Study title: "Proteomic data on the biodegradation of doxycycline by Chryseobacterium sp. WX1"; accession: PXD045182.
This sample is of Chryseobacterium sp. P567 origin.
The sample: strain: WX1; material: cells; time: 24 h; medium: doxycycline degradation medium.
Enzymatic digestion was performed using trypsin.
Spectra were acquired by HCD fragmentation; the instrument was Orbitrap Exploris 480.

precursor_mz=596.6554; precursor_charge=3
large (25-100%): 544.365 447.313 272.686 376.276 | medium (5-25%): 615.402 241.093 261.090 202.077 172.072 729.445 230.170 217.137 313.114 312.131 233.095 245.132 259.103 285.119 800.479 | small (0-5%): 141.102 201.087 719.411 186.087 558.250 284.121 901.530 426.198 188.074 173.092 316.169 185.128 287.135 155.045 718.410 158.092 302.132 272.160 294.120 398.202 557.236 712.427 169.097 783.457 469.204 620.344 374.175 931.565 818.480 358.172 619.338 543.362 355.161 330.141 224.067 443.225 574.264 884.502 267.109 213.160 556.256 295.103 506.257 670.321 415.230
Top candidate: GNSALMIAETANAPAK[+229.1629] - very high
Mods: a TMT 6/10/11-plex tag on K16; Monoisotopic mass: 1786.9450 Da; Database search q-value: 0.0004; From protein: Large ribosomal subunit protein uL10 (rplJ, A0A411DI83); Residues: 79-94; Stretches of unproven order: G1-N2, I7-E9
Assignments: 544.365 = y3, 447.313 = y2, 272.686 = y3^2+, 376.276 = y1, 615.402 = y4, 241.093 = b3-H2O, 172.072 = b2, 729.445 = y5, 230.170 = intact tag, 217.137 = LM-CO internal, 313.114 = b4-NH3, 312.131 = b4-H2O, 245.132 = LM internal, 259.103 = b3, 800.479 = y6, 141.102 = AP-CO internal, 201.087 = AE internal, 186.087 = AN internal, 901.530 = y7, 426.198 = b5-NH3, 173.092 = TA internal, 316.169 = ALM internal, 185.128 = AL internal, 287.135 = TAN internal, 155.045 = b2-NH3, 158.092 = AN-CO internal, 302.132 = AET internal, 272.160 = SAL internal, 557.236 = b6-NH3, 169.097 = AP internal, 783.457 = y6-NH3, 358.172 = TANA internal, 330.141 = b4, 443.225 = b5, 574.264 = b6, 884.502 = y7-NH3, 556.256 = b6-H2O, 670.321 = b7-NH3, 415.230 = a5